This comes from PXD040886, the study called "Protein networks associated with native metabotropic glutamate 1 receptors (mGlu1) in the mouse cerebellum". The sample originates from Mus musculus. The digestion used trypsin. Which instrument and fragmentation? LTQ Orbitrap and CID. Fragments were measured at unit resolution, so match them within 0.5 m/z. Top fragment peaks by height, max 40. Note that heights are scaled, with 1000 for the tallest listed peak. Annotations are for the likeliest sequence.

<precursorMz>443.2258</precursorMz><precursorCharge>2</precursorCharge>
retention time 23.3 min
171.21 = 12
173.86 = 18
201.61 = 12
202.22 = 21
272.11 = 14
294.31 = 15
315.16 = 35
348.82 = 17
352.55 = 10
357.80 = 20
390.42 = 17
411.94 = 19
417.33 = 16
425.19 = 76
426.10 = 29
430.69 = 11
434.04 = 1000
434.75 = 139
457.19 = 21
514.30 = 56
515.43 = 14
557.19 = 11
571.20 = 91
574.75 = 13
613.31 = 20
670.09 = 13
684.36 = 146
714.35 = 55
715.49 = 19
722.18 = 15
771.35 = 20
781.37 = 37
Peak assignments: 457.19 y3+, 571.20 y4+, 684.36 y5+, 202.22 b2+, 315.16 b3+, 434.04 precursor-H2O++
Suggested sequence: NSLNYFK
ID confidence: 0.99
Other contenders: nothing close
Mods: none
Formula: C41H60N10O12
Calculated monoisotopic mass: 884.4392 Da
Bonds covered: 3 of 6
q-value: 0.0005
Protein's organism: Mus musculus
Neutral mass: 884.437 Da
Order not fixed by the main ion series: N1-S2, Y5-K7